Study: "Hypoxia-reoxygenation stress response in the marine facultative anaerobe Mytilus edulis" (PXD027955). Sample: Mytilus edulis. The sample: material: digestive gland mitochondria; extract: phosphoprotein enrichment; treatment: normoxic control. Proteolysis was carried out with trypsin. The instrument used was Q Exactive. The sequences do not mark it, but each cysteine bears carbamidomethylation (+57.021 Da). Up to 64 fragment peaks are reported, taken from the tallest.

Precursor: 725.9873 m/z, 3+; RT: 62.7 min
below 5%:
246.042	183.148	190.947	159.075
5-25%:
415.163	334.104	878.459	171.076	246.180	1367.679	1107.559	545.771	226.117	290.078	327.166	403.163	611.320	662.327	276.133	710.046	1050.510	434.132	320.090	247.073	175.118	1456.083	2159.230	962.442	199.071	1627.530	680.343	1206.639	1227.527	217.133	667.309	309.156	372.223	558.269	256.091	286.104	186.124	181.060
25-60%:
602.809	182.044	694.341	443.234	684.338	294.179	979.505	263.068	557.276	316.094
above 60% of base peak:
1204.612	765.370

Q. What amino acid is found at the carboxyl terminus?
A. Arginine [R].

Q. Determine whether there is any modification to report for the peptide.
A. Yes. To be listed: oxidation on M2.

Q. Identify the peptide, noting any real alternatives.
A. {"DM(+15.99)GSCEIYPQTIAHNPNGR": "99%"}

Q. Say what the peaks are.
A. 175.12 -> y1, 199.07 -> b2-CH4SO, 226.12 -> internal PQ, 256.09 -> b3-CH4SO, 263.07 -> b2, 290.08 -> internal CE, 309.16 -> internal PQT-H2O, 320.09 -> b3, 327.17 -> internal PQT, 403.16 -> internal CEI, 434.13 -> internal GSCE, 443.23 -> y4, 545.77 -> y10-NH3++, 557.28 -> y5, 602.81 -> y11++, 684.34 -> y12++, 694.34 -> y6, 765.37 -> y7, 878.46 -> y8, 979.51 -> y9, 1107.56 -> y10, 1204.61 -> y11, 1367.68 -> y12